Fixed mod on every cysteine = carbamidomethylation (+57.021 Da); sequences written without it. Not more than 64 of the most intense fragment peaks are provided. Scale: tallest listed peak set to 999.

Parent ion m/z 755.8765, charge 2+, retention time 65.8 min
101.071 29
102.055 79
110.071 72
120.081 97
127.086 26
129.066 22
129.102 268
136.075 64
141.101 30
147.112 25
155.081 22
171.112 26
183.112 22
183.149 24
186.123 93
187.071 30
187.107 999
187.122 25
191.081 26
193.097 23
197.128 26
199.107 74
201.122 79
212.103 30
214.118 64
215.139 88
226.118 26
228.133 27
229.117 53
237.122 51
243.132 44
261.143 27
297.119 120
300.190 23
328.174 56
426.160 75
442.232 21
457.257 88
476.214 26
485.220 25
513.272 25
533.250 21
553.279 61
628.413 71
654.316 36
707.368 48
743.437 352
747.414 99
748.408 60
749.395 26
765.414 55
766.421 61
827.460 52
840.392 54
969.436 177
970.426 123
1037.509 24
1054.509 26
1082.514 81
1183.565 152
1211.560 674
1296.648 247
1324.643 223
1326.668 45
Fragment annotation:
- 187.107: y2
- 1211.560: b11
- 1296.648: a12
- 1324.643: b12
- 969.436: b9
- 1183.565: a11
- 215.139: internal EI-CO
- 1082.514: b10
- 102.055: imm(E)
- 553.279: b5
- 328.174: b3
- 840.392: b8
- 243.132: internal EI
- 654.316: b12-NH3++
- 187.071: internal GE
- 212.103: internal NP
- 101.071: imm(Q)
- 476.214: b9-H2O++
- 226.118: internal PQ
- 485.220: b9++
- 300.190: y3
- 533.250: b10-NH3++
Proposed peptide: GRNPQTGEEIEIPA
Posterior probability: 99%
Mods: none
Chemical formula: C63H103N19O24
Theoretical neutral mass: 1509.7423 Da
Error: -2.6 ppm
Matched intensity: 55%
Bonds covered: 7 of 13
Source protein: DNA-binding protein HU 1 (hbs, P08821)
Location: 60-73
Measured neutral mass: 1509.738 Da
Peptide ends: one end was not made by the enzyme
Residues the ladder does not order: G1-N3, P4-Q5, T6-E8, P13-A14

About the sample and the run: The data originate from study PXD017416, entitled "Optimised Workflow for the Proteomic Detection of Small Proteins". Material from Bacillus subtilis subsp. subtilis str. 168 was analysed. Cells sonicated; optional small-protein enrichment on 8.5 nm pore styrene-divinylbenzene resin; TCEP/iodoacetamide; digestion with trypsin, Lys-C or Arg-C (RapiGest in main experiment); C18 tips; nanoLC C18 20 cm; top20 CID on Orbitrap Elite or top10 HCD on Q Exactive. Conditions of this sample: strain: 168 trp+; material: cells (intracellular proteins); extract: Lys-C digest; method: Q Exactive, HCD. The proteins underwent trypsin digestion. Fragmentation used: HCD.